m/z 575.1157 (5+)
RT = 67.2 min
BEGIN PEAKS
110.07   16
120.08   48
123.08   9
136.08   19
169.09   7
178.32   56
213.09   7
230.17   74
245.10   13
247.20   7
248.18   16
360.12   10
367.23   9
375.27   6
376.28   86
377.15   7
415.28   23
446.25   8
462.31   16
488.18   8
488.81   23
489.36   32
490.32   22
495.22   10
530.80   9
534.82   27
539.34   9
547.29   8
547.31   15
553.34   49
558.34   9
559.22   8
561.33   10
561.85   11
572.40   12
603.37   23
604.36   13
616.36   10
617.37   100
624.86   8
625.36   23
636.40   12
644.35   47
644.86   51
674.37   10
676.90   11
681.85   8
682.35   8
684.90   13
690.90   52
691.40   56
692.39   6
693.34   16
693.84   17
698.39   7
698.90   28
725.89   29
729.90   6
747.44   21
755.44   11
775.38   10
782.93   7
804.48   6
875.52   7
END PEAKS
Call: [TMT6plex]-K[TMT6plex]IEFEQFLPMM[Oxidation]QAISNNK[TMT6plex]
P(correct): 45%
Could also be: [TMT6plex]-K[TMT6plex]IEFEQFLPM[Oxidation]MQAISNNK[TMT6plex] (45%)
Protein: Myosin light chain 1/3, skeletal muscle isoform (Myl1, P05977); Residues: 101-118; Protein's organism: Mus musculus
Annotation, assuming the first: 376.28 (y1), 490.32 (y2), 604.36 (y3), 691.40 (y4), 804.48 (y5), 875.52 (y6), 415.28 (b3++), 488.81 (b4++), 553.34 (b5++), 617.37 (b6++), 690.90 (b7++), 747.44 (b8++), 674.37 (y4-NH3), 120.08 (imm. F), 230.17 (cleaved tag)

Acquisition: Organism(s): Mus musculus. Sample conditions: strain: C57BL/6J; material: quadriceps muscle; extract: TiO2 phosphopeptide enrichment (acetyl-lysine flow-through); sex: female; mixed groups: young, aged, aged + Corylin, pooled reference. Digestion enzyme: trypsin. Instrument used: Orbitrap Fusion Lumos.